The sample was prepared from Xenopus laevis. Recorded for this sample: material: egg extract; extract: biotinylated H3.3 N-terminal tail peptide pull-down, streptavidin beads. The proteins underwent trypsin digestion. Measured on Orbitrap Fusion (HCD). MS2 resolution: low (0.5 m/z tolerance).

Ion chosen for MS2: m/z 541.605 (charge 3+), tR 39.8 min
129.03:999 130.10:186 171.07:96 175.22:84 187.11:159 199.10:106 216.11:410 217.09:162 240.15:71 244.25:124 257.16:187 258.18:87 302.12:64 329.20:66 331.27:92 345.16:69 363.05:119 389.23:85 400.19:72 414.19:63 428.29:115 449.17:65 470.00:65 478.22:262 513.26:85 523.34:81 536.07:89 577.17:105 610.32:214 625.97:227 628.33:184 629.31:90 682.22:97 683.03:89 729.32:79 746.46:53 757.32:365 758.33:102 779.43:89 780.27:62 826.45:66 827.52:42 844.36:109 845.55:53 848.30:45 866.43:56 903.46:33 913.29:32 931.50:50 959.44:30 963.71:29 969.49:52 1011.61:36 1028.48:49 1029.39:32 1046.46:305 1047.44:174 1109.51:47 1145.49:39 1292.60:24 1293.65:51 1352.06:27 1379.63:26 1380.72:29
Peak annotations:
ion	m/z
y2+	244.25
y3+	331.27
y4+	478.22
y5+	577.17
y7+	779.43
y8+	866.43
b3+	329.20
b4+	428.29
b6+	628.33
b7+	757.32
b8+	844.36
b9+	931.50
b10+	1046.46
b11+	1145.49
b12+	1292.60
b13+	1379.63
b5-H2O+	523.34
b6-H2O+	610.32
b8-H2O+	826.45
b10-H2O+	1028.48
a4+	400.19
a5+	513.26
b6+ 13C	629.31
b7+ 13C	758.33
b8-H2O+ 13C	827.52
b8+ 13C	845.55
b10+ 13C	1047.44
Candidates:
1) DGRVLSESSDVFSKP	99%
Modifications: none
Molecular formula: C69H111N19O26
Theoretical neutral mass: 1621.7948 Da
Share of listed intensity explained: 42%
Residues whose order the peaks leave open: D1-R3, L5-S6, K14-P15